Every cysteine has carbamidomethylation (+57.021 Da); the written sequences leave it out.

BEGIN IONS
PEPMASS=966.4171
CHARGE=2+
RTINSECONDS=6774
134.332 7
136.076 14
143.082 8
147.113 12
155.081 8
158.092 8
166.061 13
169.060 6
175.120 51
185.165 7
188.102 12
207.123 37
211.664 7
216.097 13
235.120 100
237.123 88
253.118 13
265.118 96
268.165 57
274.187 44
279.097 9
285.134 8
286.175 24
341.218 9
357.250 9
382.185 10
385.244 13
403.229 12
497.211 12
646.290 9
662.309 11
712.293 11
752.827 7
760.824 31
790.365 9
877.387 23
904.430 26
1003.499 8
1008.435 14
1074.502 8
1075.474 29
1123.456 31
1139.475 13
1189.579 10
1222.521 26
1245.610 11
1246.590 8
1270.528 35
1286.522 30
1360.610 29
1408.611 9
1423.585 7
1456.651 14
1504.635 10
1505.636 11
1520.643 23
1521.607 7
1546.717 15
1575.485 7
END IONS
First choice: TYFPHFDM[Oxidation]SQGSDQ[Deamidated]VR (55%); TYFPH[Oxidation]FDMSQGSDQ[Deamidated]VR (40%)
The fragments leave the site open.
From protein: Hemoglobin alpha, subunit D (HBAD, A0A674HCY7)
Neutral mass: 1930.820 Da
Fragment assignments (best match): y1 +R at 175.120, y2 +V at 274.187, y3 +Q[Deamidated] at 403.229, y6 +GSD at 662.309, y7 +Q at 790.365, y8 +S at 877.387, y10 +DM[Oxidation] at 1139.475, y11 +F at 1286.522, y12 +H at 1423.585, y12²⁺ at 712.293, y13 +P at 1520.643, y13²⁺ at 760.824, b2 +TY at 265.118, b5 +FPH at 646.290, b10 at 1270.528, y1-NH3 at 158.092, y13-CH4SO at 1456.651, a2 at 237.123, int SQ-CO at 188.102, int PH-CO at 207.123, int SQ at 216.097, int PH at 235.120, int HF at 285.134, int FPH at 382.185, int PHFD at 497.211, Imm-Y at 136.076

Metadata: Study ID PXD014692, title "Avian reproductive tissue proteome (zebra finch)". Sample organism: Taeniopygia guttata. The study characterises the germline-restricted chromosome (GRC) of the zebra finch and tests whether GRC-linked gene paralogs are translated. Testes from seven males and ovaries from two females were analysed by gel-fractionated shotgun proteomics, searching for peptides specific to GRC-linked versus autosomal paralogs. Conditions of this sample: run type: fraction series; extract: RIPA buffer protein extract, SDS-PAGE in-gel tryptic digest. Proteolysis was carried out with trypsin. The instrument in this experiment was Q Exactive; ions were fragmented by HCD.